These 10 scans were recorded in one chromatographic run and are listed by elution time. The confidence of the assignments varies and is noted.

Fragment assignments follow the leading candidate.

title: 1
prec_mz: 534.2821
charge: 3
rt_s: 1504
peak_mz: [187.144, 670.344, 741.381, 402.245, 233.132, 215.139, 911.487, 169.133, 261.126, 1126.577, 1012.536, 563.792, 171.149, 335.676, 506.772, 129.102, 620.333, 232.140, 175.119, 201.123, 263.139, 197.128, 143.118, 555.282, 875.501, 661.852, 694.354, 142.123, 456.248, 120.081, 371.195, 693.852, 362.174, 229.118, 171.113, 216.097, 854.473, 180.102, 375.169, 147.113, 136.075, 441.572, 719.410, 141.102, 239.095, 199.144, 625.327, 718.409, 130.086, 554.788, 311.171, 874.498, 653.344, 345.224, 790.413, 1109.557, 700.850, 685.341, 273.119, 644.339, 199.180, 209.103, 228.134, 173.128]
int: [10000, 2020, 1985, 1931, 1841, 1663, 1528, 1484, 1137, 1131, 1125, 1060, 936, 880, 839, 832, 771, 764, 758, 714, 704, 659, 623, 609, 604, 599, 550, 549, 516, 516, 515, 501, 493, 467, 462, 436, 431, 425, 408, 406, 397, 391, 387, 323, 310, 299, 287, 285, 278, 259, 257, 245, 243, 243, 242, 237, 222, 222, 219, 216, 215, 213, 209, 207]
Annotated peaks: 175.12: y(1); 232.14: y(2); 345.22: y(3); 402.25: y(4); 670.34: y(6); 335.68: y(6)^2; 741.38: y(7); 371.20: y(7)^2; 854.47: y(8); 911.49: y(9); 456.25: y(9)^2; 1012.54: y(10); 506.77: y(10)^2; 1126.58: y(11); 563.79: y(11)^2; 215.14: b(2); 1109.56: y(11)-NH3; 554.79: y(11)-H2O^2; 555.28: y(11)-NH3^2; 197.13: b(2)-H2O; 187.14: a(2); 143.12: internal-GL-CO; 171.11: internal-GL; 209.10: internal-AH; 216.10: internal-NT; 228.13: internal-GIG; 273.12: internal-NTG
Top candidate: TIMQNTGLAHMGIGR via the M+1 peak
Conf.: probable, 90%
Mods: none; Intensity explained: 62%; Source protein: Cell division protein FtsZ (ftsZ, A3DCK4); Species: Acetivibrio thermocellus; Observed mass: 1599.824 Da (M+1 peak)

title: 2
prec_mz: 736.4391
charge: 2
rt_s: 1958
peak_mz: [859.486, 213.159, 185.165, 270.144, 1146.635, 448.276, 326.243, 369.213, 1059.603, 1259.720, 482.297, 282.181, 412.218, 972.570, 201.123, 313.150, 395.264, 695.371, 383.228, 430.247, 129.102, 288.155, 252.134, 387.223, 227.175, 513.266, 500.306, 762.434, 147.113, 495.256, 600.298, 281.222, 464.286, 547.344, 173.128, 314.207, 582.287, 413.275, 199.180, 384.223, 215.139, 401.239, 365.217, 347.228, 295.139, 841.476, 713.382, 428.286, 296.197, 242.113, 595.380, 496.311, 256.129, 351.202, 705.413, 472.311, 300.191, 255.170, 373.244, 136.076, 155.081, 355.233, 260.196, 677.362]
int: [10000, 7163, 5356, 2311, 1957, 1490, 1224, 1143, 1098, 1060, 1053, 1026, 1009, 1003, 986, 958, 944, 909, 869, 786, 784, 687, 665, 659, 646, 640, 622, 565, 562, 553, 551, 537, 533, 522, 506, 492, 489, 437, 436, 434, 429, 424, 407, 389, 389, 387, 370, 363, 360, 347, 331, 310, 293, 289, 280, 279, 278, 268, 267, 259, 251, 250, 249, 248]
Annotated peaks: none made
Top candidate: no confident match
Observed mass: 1470.864 Da

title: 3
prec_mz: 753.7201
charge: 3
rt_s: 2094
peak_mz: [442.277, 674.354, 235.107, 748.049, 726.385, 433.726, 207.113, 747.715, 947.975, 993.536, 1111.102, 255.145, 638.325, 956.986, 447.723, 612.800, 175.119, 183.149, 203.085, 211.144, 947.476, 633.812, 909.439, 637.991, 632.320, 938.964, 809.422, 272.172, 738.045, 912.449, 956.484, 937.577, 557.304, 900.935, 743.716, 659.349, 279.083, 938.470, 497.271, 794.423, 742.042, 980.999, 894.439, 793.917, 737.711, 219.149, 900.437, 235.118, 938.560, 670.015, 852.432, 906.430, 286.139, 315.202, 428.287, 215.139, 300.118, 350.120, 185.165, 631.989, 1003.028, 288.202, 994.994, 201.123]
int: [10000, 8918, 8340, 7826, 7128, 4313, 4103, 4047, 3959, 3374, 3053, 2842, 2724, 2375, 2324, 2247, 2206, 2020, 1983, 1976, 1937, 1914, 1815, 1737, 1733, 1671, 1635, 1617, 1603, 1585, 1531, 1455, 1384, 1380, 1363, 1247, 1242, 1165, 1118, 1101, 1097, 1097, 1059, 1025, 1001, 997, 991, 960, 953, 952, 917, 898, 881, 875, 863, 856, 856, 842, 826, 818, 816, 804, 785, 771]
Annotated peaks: 175.12: y(1); 272.17: y(2); 442.28: y(4); 557.30: y(5); 993.54: y(9); 497.27: y(9)^2; 956.48: y(17)^2; 637.99: y(17)^3; 235.11: b(2); 633.81: b(11)^2; 909.44: b(16)^2; 255.15: y(2)-NH3; 947.48: y(17)-H2O^2; 947.98: y(17)-NH3^2; 900.44: b(16)-H2O^2; 900.94: b(16)-NH3^2; 207.11: a(2); 747.72: prec-H2O^3; 748.05: prec-NH3^3; 183.15: internal-LP-CO; 211.14: internal-LP; 286.14: internal-DGL; 638.33: y(17)^3 iso1; 956.99: y(17)^2 iso1
Top candidate: YALPLIQGESRPPIEDGLPR, carrying a calcium ion in place of two protons (+37.947 Da) at an undetermined site
Conf.: uncertain, 40%
Observed mass: 2258.138 Da

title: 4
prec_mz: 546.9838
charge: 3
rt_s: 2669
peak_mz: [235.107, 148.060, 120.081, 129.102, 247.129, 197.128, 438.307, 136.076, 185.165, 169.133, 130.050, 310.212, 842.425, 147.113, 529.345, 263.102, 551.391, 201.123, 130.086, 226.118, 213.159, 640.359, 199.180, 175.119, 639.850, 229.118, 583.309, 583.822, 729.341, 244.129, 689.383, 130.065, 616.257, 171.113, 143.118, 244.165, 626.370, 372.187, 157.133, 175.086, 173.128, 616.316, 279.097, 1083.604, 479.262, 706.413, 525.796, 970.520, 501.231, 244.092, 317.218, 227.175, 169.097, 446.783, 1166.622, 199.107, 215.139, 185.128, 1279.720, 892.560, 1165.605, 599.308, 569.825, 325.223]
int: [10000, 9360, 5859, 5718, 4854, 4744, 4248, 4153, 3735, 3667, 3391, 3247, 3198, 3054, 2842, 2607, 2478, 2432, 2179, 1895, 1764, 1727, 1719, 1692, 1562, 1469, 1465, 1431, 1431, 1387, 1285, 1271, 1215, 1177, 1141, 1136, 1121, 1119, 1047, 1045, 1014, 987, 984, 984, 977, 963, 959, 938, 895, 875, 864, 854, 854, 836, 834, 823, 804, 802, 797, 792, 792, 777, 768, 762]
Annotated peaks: 147.11: y(1); 892.56: y(8); 446.78: y(8)^2; 199.11: b(2); 129.10: y(1)-H2O; 130.09: y(1)-NH3; 616.26: b(6)-NH3; 729.34: b(7)-NH3; 171.11: a(2); 120.08: imm. F
Top candidate: TPTFAN[Deamidated]IPALLHTLK via the M+1 peak
Conf.: uncertain, 40%
Not ruled out: TPTFANIPALLHTLK via the M+2 peak, outside chance, 5%
Observed mass: 1637.930 Da (M+1 peak)

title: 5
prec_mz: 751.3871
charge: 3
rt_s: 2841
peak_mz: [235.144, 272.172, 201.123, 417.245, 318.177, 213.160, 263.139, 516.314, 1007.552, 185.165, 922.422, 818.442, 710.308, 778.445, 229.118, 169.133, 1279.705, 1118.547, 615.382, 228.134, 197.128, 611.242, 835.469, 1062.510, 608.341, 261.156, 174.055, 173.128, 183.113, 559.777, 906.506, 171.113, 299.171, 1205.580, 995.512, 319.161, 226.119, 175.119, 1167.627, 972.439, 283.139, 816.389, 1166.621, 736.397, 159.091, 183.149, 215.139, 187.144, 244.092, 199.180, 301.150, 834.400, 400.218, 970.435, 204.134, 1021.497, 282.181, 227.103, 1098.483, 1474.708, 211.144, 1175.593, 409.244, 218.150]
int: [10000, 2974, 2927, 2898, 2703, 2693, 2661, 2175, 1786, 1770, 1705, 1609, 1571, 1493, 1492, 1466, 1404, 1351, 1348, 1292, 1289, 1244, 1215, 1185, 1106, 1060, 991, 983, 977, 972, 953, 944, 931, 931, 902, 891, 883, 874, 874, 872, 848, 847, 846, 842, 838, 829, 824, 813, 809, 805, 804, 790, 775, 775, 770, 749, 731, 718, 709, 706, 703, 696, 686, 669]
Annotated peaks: 409.24: y(3); 608.34: y(5); 736.40: y(6); 835.47: y(7); 906.51: y(8); 1007.55: y(9); 818.44: y(7)-NH3; 970.44: b(10)-H2O
Top candidate: GC[Carbamidomethyl]SAEDIVGVAAITAVQAQYVK via the M+2 peak
Conf.: probable, 90%
Mods: carbamidomethylation on C2; Intensity explained: 10%; Source protein: Phosphate acetyltransferase (pta, O52593); Species: Acetivibrio thermocellus; Observed mass: 2251.139 Da (M+2 peak)

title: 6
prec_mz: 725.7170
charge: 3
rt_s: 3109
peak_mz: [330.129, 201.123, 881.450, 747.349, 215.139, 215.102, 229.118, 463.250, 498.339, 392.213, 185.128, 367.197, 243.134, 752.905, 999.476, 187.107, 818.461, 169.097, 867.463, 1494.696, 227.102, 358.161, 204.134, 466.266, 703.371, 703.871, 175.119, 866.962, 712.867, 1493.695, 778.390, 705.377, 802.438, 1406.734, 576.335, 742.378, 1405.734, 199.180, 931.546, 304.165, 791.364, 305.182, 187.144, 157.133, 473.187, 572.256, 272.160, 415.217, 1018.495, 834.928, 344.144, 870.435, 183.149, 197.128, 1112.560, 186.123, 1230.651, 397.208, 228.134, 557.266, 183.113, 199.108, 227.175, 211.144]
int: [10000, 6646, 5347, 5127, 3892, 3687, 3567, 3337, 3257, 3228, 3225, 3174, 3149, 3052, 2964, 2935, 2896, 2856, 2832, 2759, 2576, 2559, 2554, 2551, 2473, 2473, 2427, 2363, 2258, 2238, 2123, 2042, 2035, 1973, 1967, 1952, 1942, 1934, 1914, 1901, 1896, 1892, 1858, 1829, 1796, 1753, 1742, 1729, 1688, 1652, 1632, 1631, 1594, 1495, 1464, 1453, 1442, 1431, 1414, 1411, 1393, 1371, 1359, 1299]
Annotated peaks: 204.13: y(2); 305.18: y(3); 392.21: y(4); 463.25: y(5); 576.34: y(6); 705.38: y(7); 818.46: y(8); 931.55: y(9); 1405.73: y(12); 703.37: y(12)^2; 752.91: y(13)^2; 802.44: y(14)^2; 866.96: y(15)^2; 215.10: b(2); 330.13: b(3); 572.26: b(5); 186.12: y(2)-H2O; 187.11: a(2); 272.16: internal-IAS; 344.14: internal-DDI; 358.16: internal-DIE; 473.19: internal-DDIE; 703.87: y(12)^2 iso1; 867.46: y(15)^2 iso1; 1406.73: y(12) iso1
Top candidate: VDDIEVVC[Carbamidomethyl]EK[Carbamidomethyl]LLEIASTGK
Conf.: favoured, 70%
Observed mass: 2174.129 Da

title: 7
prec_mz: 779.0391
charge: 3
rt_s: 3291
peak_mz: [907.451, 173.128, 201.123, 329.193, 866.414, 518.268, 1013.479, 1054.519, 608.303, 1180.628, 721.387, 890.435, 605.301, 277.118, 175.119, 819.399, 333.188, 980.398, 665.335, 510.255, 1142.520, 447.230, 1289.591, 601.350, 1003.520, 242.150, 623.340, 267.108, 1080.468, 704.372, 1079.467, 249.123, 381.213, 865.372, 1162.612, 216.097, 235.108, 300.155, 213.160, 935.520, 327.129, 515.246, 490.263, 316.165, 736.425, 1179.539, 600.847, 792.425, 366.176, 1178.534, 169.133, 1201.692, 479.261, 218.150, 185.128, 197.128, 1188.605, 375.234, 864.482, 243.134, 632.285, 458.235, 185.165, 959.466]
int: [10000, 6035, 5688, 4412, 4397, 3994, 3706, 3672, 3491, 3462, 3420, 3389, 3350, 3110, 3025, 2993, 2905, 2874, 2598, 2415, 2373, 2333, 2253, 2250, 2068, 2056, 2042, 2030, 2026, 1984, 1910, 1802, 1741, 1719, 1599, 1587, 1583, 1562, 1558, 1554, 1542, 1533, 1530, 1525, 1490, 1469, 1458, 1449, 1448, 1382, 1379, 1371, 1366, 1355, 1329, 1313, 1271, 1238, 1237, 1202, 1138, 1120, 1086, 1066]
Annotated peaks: 175.12: y(1); 375.23: y(3); 490.26: y(4); 865.37: y(7); 980.40: y(8); 1079.47: y(9); 1178.53: y(10); 632.29: b(6); 959.47: b(9); 1080.47: y(9) iso1; 1179.54: y(10) iso1
Top candidate: VGC[Carbamidomethyl]PAFIVDPVVVDEMDDISR via the M+2 peak
Conf.: probable, 90%
Mods: carbamidomethylation on C3; Intensity explained: 13%; Source protein: Probable butyrate kinase (buk, B5Y8N2); Species: Coprothermobacter proteolyticus; Observed mass: 2334.095 Da (M+2 peak)

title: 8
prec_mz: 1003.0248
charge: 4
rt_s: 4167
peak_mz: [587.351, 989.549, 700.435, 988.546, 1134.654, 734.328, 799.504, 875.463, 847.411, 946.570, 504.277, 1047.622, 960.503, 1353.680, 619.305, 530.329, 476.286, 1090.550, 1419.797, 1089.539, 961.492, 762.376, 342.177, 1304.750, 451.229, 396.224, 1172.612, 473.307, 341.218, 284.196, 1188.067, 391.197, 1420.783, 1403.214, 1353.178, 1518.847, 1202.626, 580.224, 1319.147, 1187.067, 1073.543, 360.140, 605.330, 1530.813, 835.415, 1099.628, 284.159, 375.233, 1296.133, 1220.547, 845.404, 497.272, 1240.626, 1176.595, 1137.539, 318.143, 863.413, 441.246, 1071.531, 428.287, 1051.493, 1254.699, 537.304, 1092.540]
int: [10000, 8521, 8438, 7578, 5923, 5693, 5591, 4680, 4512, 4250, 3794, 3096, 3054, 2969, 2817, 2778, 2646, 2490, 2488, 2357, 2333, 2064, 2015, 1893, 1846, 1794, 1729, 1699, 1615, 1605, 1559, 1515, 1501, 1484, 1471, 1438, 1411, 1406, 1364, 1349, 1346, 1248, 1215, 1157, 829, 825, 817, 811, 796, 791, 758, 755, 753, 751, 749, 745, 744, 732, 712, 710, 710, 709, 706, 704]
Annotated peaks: 473.31: y(4); 530.33: y(5); 587.35: y(6); 700.44: y(7); 799.50: y(8); 946.57: y(9); 1047.62: y(10); 1134.65: y(11); 1304.75: y(13); 1419.80: y(14); 1518.85: y(15); 284.20: b(3); 341.22: b(4); 504.28: b(5); 605.33: b(6); 863.41: b(8); 1073.54: b(10); 1172.61: b(11); 845.40: b(8)-H2O; 1187.07: b(22)-H2O^2; 476.29: a(5); 835.42: a(8); 342.18: internal-IGGN; 360.14: internal-TEE; 391.20: internal-DFK
Top candidate: GILGYTEEPLVSM[Oxidation]DFKGTTFSTVVDGLSTFVIGGNLVK via the M+1 peak
Conf.: probable, 90%
Mods: oxidation on M13; Intensity explained: 48%; Source protein: Glyceraldehyde-3-phosphate dehydrogenase (gap, B5Y8H9); Species: Coprothermobacter proteolyticus; Observed mass: 4008.070 Da (M+1 peak)

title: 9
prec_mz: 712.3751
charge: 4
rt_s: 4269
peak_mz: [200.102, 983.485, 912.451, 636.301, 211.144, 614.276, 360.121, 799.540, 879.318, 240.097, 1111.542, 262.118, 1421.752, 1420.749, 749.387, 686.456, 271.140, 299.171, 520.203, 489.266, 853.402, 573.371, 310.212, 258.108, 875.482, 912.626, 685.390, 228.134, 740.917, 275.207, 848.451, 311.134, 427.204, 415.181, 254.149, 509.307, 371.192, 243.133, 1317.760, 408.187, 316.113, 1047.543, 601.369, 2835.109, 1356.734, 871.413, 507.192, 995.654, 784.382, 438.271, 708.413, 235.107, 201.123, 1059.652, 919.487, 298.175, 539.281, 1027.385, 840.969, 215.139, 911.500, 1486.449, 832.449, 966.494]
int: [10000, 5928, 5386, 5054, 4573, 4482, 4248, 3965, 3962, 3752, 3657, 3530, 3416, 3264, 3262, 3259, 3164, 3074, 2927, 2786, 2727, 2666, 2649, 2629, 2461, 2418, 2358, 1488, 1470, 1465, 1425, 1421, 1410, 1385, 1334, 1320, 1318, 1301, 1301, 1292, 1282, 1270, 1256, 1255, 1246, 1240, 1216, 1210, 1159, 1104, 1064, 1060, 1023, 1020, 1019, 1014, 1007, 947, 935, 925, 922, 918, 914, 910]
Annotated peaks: 489.27: y(4); 636.30: y(5); 749.39: y(6); 912.45: y(7); 983.49: y(8); 1111.54: y(9); 1420.75: y(12); 200.10: b(2); 299.17: b(3); 614.28: b(6); 784.38: b(8); 871.41: b(9); 685.39: y(6)-CH4SO; 848.45: y(7)-CH4SO; 919.49: y(8)-CH4SO; 1047.54: y(9)-CH4SO; 853.40: b(9)-H2O; 966.49: b(10)-H2O; 310.21: internal-PLV; 316.11: internal-DEA; 371.19: internal-IEQ; 415.18: internal-VDEA; 438.27: internal-PLVQ; 509.31: internal-PLVQA; 1421.75: y(12) iso1
Top candidate: AQVDEAVASLIEQAPLVQAYLM[Oxidation]DQVK via the M+1 peak
Conf.: probable, 90%
Mods: oxidation on M22; Intensity explained: 49%; Source protein: Extracellular solute-binding protein family 1 (Cthe_0747, A3DDF3); Species: Acetivibrio thermocellus; Observed mass: 2845.471 Da (M+1 peak)

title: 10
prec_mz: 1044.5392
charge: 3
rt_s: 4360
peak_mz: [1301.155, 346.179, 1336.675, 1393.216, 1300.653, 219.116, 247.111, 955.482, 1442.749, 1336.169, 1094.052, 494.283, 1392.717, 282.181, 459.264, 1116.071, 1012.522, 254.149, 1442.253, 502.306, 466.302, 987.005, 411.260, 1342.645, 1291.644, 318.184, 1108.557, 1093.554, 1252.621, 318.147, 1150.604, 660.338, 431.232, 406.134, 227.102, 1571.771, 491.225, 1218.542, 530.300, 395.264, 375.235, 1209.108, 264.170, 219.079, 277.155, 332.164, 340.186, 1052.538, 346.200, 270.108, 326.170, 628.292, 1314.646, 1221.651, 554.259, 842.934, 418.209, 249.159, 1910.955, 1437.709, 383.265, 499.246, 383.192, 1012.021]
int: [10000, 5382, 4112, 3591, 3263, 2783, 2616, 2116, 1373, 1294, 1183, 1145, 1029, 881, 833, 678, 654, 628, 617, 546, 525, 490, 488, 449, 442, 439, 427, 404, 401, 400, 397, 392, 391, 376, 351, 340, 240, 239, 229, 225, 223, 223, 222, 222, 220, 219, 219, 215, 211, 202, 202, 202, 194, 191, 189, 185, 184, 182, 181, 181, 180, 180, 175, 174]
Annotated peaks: 494.28: y(3); 987.01: y(16)^2; 1116.07: y(18)^2; 1209.11: y(20)^2; 1252.62: y(21)^2; 1301.16: y(22)^2; 1336.68: y(23)^2; 1393.22: y(24)^2; 1442.75: y(25)^2; 247.11: b(2); 346.18: b(3); 459.26: b(4); 530.30: b(5); 332.16: y(5)-NH3^2; 1108.56: y(9)-NH3; 1437.71: y(12)-NH3; 282.18: b(3)-CH4SO; 395.26: b(4)-CH4SO; 466.30: b(5)-CH4SO; 219.12: a(2); 318.18: a(3); 502.31: a(5); 249.16: internal-LY-CO; 277.16: internal-LY; 383.27: internal-VVLA
Top candidate: M[Oxidation]VVLAPSSVQ[Deamidated]ELYELTVEAFNIADRYR via the M+1 peak
Conf.: favoured, 70%
Not ruled out: M[Oxidation]VVLAPSSVQELYELTVEAFNIADRYR via the M+2 peak, outside chance, 20%
Source protein: Pyruvate flavodoxin/ferredoxin oxidoreductase domain protein (Cthe_0866, A3DDS1); Species: Acetivibrio thermocellus; Observed mass: 3130.596 Da (M+1 peak)

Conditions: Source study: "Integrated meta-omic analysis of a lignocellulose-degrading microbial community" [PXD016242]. Conditions of this sample: organism: SEM1b microbial consortium (Ruminiclostridium thermocellum, Coprothermobacter proteolyticus, Methanothermobacter thermautotrophicus and others); material: cells from culture; medium: spruce cellulose medium; time: 13 h. enzyme=trypsin. Spectra from Q Exactive, fragmentation method HCD.